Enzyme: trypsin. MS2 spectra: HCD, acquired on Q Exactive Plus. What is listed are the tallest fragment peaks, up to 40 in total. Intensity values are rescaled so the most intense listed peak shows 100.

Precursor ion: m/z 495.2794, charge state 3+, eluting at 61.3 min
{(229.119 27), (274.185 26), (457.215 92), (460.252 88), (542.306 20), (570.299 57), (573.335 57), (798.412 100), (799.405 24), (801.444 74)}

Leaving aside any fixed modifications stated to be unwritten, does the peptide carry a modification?
Negative.

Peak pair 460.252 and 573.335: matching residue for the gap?
The separation is 113.083, consistent with leucine or isoleucine (L/I) at residue mass 113.084.

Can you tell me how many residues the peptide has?
The peptide is 13 residues long.

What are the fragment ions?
{"internal LD": 229.119, "y2": 274.185, "b4": 457.215, "y4": 460.252, "a5": 542.306, "b5": 570.299, "y5": 573.335, "b7": 798.412, "y7": 801.444}

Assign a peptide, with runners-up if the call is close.
RADNILDILGEVR
Chance of being right: 99%
Not ruled out: n/a

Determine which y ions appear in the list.
y2, y4, y5 and y7.

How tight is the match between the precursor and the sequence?
Calculated m/z: 495.2791; error: +0.6 ppm.